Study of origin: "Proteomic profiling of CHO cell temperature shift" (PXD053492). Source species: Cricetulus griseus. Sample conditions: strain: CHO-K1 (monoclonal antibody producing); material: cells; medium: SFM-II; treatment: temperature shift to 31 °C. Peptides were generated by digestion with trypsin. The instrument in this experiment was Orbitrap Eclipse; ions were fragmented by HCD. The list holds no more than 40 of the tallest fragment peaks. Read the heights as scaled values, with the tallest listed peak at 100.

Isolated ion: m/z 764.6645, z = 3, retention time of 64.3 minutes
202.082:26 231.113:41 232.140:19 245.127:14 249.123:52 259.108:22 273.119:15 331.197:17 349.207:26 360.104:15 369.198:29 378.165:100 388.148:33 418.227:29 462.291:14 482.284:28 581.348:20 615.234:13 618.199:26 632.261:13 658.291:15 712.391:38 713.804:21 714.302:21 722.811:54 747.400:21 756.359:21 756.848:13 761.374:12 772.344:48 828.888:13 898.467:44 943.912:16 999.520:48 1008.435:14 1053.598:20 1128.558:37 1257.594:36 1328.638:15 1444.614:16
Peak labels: 249.123 [a2], 259.108 [b2-18], 331.197 [y3], 360.104 [int EDD], 378.165 [a3], 388.148 [b3-18], 418.227 [y4], 618.199 [b5-18], 658.291 [y12^2+], 713.804 [y13-18^2+], 714.302 [y13-17^2+], 722.811 [y13^2+], 772.344 [y14^2+], 828.888 [y15^2+], 943.912 [y17^2+], 1008.435 [y18^2+], 1444.614 [y13]
Sequence: EFEDDLVEENSSHVEDSPSK, fairly high, 90%
Precursor error: +0.1 ppm | Share of listed intensity explained: 48% | Backbone bonds with an ion: 8 of 19 | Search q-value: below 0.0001 | Order not shown by the fragments: E1-F2, E9-D16, P18-K20
Probable second peptide in the scan: NSAEETWMVIHGR, charge 2, m/z 765.36; its peaks: 202.082 [b2], 232.140 [y2], 273.119 [b3], 369.198 [y3], 482.284 [y4], 581.348 [y5], 712.391 [y6], 898.467 [y7], 999.520 [y8], 1128.558 [y9], 1257.594 [y10], 1328.638 [y11]